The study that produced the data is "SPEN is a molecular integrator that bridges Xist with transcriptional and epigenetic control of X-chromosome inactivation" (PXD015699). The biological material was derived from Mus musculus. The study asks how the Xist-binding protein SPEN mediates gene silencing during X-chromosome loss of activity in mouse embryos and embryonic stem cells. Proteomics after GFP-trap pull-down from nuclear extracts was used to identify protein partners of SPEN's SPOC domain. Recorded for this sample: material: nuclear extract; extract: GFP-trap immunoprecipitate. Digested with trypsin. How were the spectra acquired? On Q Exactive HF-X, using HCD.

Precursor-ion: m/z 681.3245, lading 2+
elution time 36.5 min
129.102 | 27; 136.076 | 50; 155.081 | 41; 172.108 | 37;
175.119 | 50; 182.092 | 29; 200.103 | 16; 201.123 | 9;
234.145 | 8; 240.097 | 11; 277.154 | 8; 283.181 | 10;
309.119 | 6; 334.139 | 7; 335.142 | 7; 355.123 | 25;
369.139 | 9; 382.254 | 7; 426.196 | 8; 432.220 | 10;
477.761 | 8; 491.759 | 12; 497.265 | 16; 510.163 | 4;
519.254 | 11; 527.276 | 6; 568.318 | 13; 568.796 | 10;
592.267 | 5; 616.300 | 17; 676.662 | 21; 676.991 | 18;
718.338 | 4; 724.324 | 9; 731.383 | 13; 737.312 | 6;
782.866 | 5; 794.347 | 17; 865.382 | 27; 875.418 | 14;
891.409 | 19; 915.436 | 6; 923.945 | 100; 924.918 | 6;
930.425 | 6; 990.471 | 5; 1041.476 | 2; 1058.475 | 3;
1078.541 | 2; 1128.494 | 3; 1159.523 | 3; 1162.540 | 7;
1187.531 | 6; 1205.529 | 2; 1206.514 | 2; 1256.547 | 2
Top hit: [Gln->pyro-Glu]-QQELRYEQER
Confidence in the match: confident, 98%
Competing matches: nothing close
Mods: cyclisation to pyroglutamate on the N-terminus; Monoisotopic mass: 1360.6371 Da; Explained intensity: 22%; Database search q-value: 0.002; Protein: Scaffold attachment factor B1 (Safb, D3YXK2); Protein positions: 718-727; Organism: Mus musculus; Residues the ladder does not order: Q1-Q2, L4-R5, Y6-E7
Explained peaks:
129.102 | 27 [?]; 136.076 | 50 [immonium Y]; 155.081 | 41 [?]; 172.108 | 37 [?];
175.119 | 50 [y1]; 182.092 | 29 [?]; 200.103 | 16 [?]; 201.123 | 9 [?];
234.145 | 8 [?]; 240.097 | 11 [b2]; 277.154 | 8 [?]; 283.181 | 10 [?];
309.119 | 6 [?]; 334.139 | 7 [?]; 335.142 | 7 [?]; 355.123 | 25 [?];
369.139 | 9 [b3]; 382.254 | 7 [?]; 426.196 | 8 [?]; 432.220 | 10 [y3];
477.761 | 8 [?]; 491.759 | 12 [?]; 497.265 | 16 [y7++]; 510.163 | 4 [?];
519.254 | 11 [?]; 527.276 | 6 [?]; 568.318 | 13 [?]; 568.796 | 10 [?];
592.267 | 5 [?]; 616.300 | 17 [?]; 676.662 | 21 [?]; 676.991 | 18 [?];
718.338 | 4 [?]; 724.324 | 9 [y5]; 731.383 | 13 [?]; 737.312 | 6 [?];
782.866 | 5 [?]; 794.347 | 17 [?]; 865.382 | 27 [?]; 875.418 | 14 [?];
891.409 | 19 [?]; 915.436 | 6 [?]; 923.945 | 100 [?]; 924.918 | 6 [?];
930.425 | 6 [b7]; 990.471 | 5 [?]; 1041.476 | 2 [b8-NH3]; 1058.475 | 3 [b8];
1078.541 | 2 [?]; 1128.494 | 3 [?]; 1159.523 | 3 [?]; 1162.540 | 7 [?];
1187.531 | 6 [b9]; 1205.529 | 2 [?]; 1206.514 | 2 [?]; 1256.547 | 2 [?]